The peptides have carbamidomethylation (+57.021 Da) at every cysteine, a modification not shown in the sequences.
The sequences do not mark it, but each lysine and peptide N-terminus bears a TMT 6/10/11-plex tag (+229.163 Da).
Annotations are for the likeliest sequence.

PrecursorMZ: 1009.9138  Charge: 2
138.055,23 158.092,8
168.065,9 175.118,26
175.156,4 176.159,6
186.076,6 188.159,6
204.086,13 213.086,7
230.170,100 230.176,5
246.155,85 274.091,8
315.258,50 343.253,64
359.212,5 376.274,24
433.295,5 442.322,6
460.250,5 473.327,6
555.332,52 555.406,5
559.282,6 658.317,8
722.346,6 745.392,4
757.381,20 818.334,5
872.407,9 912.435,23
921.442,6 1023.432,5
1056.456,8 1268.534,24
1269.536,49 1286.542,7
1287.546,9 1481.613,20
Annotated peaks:
175.118  y1 +R
246.155  y2 +A
460.250  y4 +VD
343.253  b1 +I
555.332  b3 +PD
158.092  y1-17
658.317  y6-98
757.381  y7-98
872.407  y8-98
315.258  a1
213.086  internal PD
230.170  intact tag
Call: IPDPDS[+79.9663]DDVS[+79.9663]EVDAR - 99%
Mods: phosphorylation on S6 and phosphorylation on S10 | Chemical formula: C74[13C]4H126N19[15N]O38P2 | Mass error: +0.4 ppm | Matched intensity: 59% | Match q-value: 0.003 | From protein: SWI/SNF-related matrix-associated actin-dependent regulator of chromatin subfamily A member 4 (SMARCA4, P51532) | Protein's organism: Homo sapiens

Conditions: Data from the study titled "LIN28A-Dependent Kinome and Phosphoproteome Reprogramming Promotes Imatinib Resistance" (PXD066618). This one is from Homo sapiens. Conditions of this sample: material: cells; medium: IMDM with GlutaMAX and 10% fetal bovine serum; extract: pSer/pThr phosphopeptides (Ti4+-IMAC). Enzyme: trypsin. How were the spectra acquired? On Q Exactive Plus, using HCD.